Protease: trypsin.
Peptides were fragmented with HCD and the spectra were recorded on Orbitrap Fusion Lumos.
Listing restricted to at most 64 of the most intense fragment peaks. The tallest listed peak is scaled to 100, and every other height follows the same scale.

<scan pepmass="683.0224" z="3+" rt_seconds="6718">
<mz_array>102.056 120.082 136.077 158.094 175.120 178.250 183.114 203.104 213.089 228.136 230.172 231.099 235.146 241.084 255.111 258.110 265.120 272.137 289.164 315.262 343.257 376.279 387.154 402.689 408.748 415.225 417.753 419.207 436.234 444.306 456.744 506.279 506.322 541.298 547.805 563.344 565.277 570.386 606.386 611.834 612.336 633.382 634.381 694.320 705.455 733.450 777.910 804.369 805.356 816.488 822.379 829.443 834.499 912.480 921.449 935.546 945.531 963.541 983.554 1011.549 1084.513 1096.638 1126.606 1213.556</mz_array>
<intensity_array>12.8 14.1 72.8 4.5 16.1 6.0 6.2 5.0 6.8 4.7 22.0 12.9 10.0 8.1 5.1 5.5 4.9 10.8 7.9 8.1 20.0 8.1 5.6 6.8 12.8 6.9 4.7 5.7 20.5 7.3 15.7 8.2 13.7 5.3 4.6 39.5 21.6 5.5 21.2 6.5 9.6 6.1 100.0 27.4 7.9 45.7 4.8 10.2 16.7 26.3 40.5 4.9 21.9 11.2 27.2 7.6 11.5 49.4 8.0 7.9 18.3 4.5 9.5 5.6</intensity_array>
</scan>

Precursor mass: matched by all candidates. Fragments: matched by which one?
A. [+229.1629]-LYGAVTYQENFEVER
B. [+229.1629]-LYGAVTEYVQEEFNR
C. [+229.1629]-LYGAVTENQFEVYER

B
b and y ions matched: 8 for A, 17 for B and 10 for C.

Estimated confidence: near certain
Ion assignments: y1 at 175.120; y2 at 289.164; y3 at 436.234; y4 at 565.277; y5 at 694.320; y6 at 822.379; y7 at 921.449; y8 at 1084.513; y9 at 1213.556; b1 at 343.257; b2 at 506.322; b3 at 563.344; b4 at 634.381; b5 at 733.450; b6 at 834.499; b7 at 963.541; b8 at 1126.606; y1-NH3 at 158.094; y2-NH3 at 272.137; y3-NH3 at 419.207; y6-H2O at 804.369; y6-NH3 at 805.356; y6-H2O++ at 402.689; b6-H2O at 816.488; b7-H2O at 945.531; a1 at 315.262; a4 at 606.386; a5 at 705.455; a7 at 935.546; int TE-CO at 203.104; int TE-H2O at 213.089; int VQ at 228.136; int TE at 231.099; int QE at 258.110; int QEE at 387.154; immonium E at 102.056; immonium F at 120.082; immonium Y at 136.077; cleaved tag at 230.172